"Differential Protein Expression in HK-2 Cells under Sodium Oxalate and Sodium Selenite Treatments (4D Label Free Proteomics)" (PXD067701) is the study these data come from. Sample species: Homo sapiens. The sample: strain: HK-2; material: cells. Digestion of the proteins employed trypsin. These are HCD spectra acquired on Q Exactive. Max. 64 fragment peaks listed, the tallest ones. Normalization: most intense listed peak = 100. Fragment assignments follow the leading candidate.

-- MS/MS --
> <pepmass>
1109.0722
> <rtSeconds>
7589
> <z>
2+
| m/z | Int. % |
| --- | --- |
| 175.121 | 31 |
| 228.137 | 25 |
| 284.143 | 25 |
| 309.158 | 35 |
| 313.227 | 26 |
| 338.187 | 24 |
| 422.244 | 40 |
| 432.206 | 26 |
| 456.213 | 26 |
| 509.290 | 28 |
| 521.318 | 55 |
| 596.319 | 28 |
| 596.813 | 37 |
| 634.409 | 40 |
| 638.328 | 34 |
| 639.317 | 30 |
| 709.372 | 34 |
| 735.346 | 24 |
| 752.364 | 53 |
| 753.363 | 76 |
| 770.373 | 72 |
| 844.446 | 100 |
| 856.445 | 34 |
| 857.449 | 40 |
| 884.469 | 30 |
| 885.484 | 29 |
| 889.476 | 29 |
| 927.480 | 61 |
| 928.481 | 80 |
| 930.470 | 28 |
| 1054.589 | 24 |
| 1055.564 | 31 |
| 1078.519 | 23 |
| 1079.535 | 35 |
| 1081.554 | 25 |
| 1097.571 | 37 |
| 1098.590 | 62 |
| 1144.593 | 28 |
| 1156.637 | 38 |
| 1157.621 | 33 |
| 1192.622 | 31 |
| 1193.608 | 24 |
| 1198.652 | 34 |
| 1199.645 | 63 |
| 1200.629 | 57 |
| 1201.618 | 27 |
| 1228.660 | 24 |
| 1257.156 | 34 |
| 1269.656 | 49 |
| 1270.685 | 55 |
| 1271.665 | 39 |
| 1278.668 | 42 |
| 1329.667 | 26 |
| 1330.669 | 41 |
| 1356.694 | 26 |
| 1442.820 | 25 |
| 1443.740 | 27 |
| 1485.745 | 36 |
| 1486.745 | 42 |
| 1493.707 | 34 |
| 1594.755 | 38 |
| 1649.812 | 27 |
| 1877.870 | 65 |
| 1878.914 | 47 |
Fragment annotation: y1 (175.121); y3 (432.206); y7 (844.446); y12 (1329.667); b3 (228.137); y12 iso1 (1330.669)
Possible identities:
1. LGGIPWTYAEDAVPTLTPC(cam)R - tentative, 55%